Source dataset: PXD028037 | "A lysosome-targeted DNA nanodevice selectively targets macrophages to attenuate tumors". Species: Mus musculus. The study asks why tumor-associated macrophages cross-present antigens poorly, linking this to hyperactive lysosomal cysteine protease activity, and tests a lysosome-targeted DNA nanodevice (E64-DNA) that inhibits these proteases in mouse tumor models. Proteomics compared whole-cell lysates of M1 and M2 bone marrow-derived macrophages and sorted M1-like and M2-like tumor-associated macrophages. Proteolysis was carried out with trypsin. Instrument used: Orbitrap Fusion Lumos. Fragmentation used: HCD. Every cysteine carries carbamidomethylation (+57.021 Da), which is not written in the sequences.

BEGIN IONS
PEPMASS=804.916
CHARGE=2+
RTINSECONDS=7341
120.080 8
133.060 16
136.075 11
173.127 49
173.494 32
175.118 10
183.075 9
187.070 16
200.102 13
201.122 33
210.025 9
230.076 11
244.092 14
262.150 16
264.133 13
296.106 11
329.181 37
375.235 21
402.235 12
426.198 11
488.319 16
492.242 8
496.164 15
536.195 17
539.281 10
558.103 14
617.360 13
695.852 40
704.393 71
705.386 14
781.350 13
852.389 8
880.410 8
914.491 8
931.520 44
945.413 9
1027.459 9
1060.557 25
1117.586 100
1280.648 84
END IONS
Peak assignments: {"y1": 175.118, "y2": 262.150, "y3": 375.235, "y4": 488.319, "y5": 617.360, "y6": 704.393, "y7++": 402.235, "y8": 931.520, "y9": 1060.557, "y10": 1117.586, "y11": 1280.648, "b2": 201.122, "b3": 329.181, "b4": 492.242, "y8-NH3": 914.491, "y12-H2O++": 695.852, "a2": 173.127, "internal GE": 187.070, "imm(Y)": 136.075}
Proposed sequence: SLQYGEQVSEILSR, almost certain, 99%
Mods: none; Chemical formula: C69H113N19O25; Intensity explained: 70%; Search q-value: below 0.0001; From protein: DnaJ heat shock protein family (Hsp40) member C13 (Dnajc13, D4AFX7); Position in protein: 2174-2187; Taxon: Mus musculus; Neutral mass: 1607.817 Da; Order not fixed by the main ion series: S1-L2